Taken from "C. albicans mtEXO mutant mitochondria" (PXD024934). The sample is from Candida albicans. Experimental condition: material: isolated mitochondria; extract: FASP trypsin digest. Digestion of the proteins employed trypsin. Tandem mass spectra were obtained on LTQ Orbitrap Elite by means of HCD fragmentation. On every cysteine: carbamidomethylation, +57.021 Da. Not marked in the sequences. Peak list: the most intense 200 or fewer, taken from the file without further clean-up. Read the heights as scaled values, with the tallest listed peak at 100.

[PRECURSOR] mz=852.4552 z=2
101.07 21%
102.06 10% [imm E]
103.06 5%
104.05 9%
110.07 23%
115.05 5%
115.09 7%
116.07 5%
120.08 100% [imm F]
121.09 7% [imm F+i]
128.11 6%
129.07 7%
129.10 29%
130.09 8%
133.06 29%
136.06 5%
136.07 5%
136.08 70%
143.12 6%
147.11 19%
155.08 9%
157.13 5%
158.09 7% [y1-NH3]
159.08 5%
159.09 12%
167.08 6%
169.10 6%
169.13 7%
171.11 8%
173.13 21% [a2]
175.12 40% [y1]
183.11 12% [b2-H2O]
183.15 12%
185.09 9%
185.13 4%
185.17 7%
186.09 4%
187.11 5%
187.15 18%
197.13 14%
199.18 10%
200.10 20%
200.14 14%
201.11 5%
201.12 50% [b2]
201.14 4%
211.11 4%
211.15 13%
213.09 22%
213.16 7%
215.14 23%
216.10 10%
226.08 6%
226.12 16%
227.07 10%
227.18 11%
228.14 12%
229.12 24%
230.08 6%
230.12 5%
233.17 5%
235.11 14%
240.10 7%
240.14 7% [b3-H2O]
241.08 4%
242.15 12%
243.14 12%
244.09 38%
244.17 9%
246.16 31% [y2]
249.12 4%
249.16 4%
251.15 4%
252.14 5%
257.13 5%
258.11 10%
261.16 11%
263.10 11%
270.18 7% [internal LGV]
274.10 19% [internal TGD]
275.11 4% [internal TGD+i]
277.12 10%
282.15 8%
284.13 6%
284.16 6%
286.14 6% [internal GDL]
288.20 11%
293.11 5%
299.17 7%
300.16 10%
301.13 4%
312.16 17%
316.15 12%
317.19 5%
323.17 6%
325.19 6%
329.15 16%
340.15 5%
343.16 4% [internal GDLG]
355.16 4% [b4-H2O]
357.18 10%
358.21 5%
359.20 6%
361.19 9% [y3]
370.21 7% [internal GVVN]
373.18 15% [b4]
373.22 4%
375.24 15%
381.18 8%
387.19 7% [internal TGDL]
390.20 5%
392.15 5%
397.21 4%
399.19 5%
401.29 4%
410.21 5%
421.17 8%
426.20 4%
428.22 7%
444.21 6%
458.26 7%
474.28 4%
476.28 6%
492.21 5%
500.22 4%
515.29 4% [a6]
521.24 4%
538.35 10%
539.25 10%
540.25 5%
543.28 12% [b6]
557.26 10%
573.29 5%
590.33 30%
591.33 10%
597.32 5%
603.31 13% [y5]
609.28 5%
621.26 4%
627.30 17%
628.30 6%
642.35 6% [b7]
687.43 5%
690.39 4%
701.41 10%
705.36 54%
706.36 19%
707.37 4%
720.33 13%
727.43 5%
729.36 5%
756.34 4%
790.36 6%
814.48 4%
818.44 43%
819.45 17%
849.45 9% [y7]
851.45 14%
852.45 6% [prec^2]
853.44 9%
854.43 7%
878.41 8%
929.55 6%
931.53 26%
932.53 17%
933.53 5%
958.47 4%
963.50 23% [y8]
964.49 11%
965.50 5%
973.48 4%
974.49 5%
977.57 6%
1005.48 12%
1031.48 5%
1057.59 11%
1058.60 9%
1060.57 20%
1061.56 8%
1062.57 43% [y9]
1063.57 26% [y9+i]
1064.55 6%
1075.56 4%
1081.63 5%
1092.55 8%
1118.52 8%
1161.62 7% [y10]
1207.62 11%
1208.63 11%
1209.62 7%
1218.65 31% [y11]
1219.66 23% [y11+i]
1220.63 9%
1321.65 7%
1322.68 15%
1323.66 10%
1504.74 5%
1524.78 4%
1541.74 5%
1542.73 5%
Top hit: VTGDLGVVNFVEIDAR - 99%
Chemical formula: C75H122N20O25 | Monoisotopic mass: 1702.8890 Da | Precursor error: +4.0 ppm | Explained intensity: 26% | Bond coverage: 11 of 15 | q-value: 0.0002 | Observed mass: 1702.896 Da | Order not fixed by the main ion series: V1-T2, G3-D4, F10-V11, E12-I13
Another precursor seems to contribute: EVAQEYPDVSLDFELLDNTSLR/3 at m/z 851.76, with 229.12 = b2 | 288.20 = y2 | 300.16 = b3 | 375.24 = y3 | 428.22 = b4 | 476.28 = y4 | 557.26 = b5 | 590.33 = y5 | 705.36 = y6 | 720.33 = b6 | 818.44 = y7 | 1031.48 = b9 | 1060.57 = y9